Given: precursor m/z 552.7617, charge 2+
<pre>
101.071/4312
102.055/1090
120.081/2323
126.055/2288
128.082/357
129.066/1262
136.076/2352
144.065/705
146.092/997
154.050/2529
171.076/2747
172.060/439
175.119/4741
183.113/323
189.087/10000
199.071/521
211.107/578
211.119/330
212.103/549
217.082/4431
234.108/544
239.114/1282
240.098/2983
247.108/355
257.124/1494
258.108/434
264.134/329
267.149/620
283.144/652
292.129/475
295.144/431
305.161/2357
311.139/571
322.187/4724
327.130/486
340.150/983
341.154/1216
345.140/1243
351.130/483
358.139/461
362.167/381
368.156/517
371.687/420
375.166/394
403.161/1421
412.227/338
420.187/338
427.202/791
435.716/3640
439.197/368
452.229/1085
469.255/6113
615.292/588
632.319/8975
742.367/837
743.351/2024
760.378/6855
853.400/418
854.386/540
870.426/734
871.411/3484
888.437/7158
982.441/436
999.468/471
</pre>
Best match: SEQQYFFR - secure, 99%
PTMs: none | Chemical formula: C51H69N13O15 | Monoisotopic mass: 1103.5036 Da | Share of listed intensity explained: 74% | Bond coverage: 6 of 7 | From protein: Titin (TTN, Q8WZ42) | Observed mass: 1103.509 Da | Stretches of unproven order: S1-E2
Peak identities:
<pre>
101.071/4312 [imm. Q]
102.055/1090 [imm. E]
120.081/2323 [imm. F]
126.055/2288 [n/a]
128.082/357 [n/a]
129.066/1262 [n/a]
136.076/2352 [imm. Y]
144.065/705 [n/a]
146.092/997 [n/a]
154.050/2529 [n/a]
171.076/2747 [n/a]
172.060/439 [n/a]
175.119/4741 [y1]
183.113/323 [n/a]
189.087/10000 [a2]
199.071/521 [b2-18]
211.107/578 [n/a]
211.119/330 [n/a]
212.103/549 [n/a]
217.082/4431 [b2]
234.108/544 [n/a]
239.114/1282 [n/a]
240.098/2983 [internal EQ-18]
247.108/355 [n/a]
257.124/1494 [internal QQ]
258.108/434 [internal EQ]
264.134/329 [internal QY-28]
267.149/620 [internal FF-28]
283.144/652 [internal YF-28]
292.129/475 [internal QY]
295.144/431 [internal FF]
305.161/2357 [y2-17]
311.139/571 [internal YF]
322.187/4724 [y2]
327.130/486 [b3-18]
340.150/983 [n/a]
341.154/1216 [n/a]
345.140/1243 [b3]
351.130/483 [n/a]
358.139/461 [n/a]
362.167/381 [n/a]
368.156/517 [n/a]
371.687/420 [n/a]
375.166/394 [n/a]
403.161/1421 [n/a]
412.227/338 [n/a]
420.187/338 [internal QQY]
427.202/791 [n/a]
435.716/3640 [n/a]
439.197/368 [internal QYF]
452.229/1085 [y3-17]
469.255/6113 [y3]
615.292/588 [y4-17]
632.319/8975 [y4]
742.367/837 [n/a]
743.351/2024 [y5-17]
760.378/6855 [y5]
853.400/418 [n/a]
854.386/540 [n/a]
870.426/734 [n/a]
871.411/3484 [y6-17]
888.437/7158 [y6]
982.441/436 [n/a]
999.468/471 [y7-18]
</pre>

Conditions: Sample species: Homo sapiens. Recorded for this sample: clinical group: histologically normal; time: adult; material: heart; extract: basic reversed-phase peptide fractionation; method: basic reversed-phase fractionation, LTQ Orbitrap Velos; fraction: 02. Frag. method: HCD.